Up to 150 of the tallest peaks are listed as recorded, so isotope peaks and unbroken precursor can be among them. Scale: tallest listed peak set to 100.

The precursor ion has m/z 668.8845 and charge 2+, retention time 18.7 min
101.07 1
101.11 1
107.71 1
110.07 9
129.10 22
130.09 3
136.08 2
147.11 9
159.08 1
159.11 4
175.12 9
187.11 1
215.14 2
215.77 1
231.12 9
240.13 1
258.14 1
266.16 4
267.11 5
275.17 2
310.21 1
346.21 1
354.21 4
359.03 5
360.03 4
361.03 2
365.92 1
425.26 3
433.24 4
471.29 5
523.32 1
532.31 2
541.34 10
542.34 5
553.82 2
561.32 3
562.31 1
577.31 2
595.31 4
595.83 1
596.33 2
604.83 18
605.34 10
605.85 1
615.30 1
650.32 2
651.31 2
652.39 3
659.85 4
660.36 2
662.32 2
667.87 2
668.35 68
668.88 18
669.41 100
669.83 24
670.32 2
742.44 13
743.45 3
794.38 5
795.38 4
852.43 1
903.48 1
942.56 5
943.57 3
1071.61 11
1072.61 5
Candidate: KHETVPIVSAQK 99%
Explained intensity: 36%
Cleavages seen: 9 of 11
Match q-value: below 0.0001
Neutral mass: 1335.754 Da
Fragment matches: immonium Q at 101.07, a1 at 101.11, immonium H at 110.07, y1-H2O at 129.10, y1-NH3 at 130.09, y1 at 147.11, internal SA at 159.08, internal VS-CO at 159.11, internal VS at 187.11, y2-NH3 at 258.14, b2 at 266.16, internal HE at 267.11, y2 at 275.17, internal VPI at 310.21, y3 at 346.21, y4 at 433.24, y5 at 532.31, b5-H2O at 577.31, b5 at 595.31, b11++ at 595.83, y11-NH3++ at 596.33, y11++ at 604.83, y11++ 13C at 605.34, precursor++ at 668.88, y7 at 742.44, y7 13C at 743.45, y9 at 942.56, y10 at 1071.61, y10 13C at 1072.61

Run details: Biological source: Nasonia vitripennis. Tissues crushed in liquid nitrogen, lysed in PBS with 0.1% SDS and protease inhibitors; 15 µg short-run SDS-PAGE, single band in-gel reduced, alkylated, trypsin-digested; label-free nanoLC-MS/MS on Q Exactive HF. The peptides come from proteins digested with trypsin. Acquired on Q Exactive HF.